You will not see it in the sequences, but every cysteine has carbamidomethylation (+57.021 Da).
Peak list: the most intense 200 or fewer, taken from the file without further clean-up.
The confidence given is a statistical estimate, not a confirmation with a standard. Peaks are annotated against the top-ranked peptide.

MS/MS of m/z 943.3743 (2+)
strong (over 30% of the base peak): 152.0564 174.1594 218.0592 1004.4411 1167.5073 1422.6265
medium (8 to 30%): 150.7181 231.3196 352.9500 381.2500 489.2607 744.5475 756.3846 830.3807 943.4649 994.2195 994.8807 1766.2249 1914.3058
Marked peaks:
218.0592 → b2
489.2607 → y3
830.3807 → y6
1004.4411 → y8
1167.5073 → y9
1422.6265 → y12
First choice: GCMDPSAYSSPEDWQR
Estimated confidence: 90%
Elemental formula: C78H112N22O29S2 | Calculated mass: 1884.7407 Da | Error: -3.5 ppm | Cleavages seen: 6 of 15 | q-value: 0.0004 | Source protein: NadR/Ttd14 AAA domain-containing protein (unc-132, O01619) | Neutral mass: 1884.734 Da | Residues whose order the peaks leave open: G1-C2, M3-D4, P5-A7, P11-D13, W14-R16

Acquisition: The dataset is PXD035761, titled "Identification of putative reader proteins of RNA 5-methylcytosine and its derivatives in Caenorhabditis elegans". Sample: Caenorhabditis elegans. Digestion protease: trypsin. Mass spectrometer: Q Exactive. These are deconvoluted peaks, so an ion of higher charge, the precursor included, can appear at its 1+ m/z.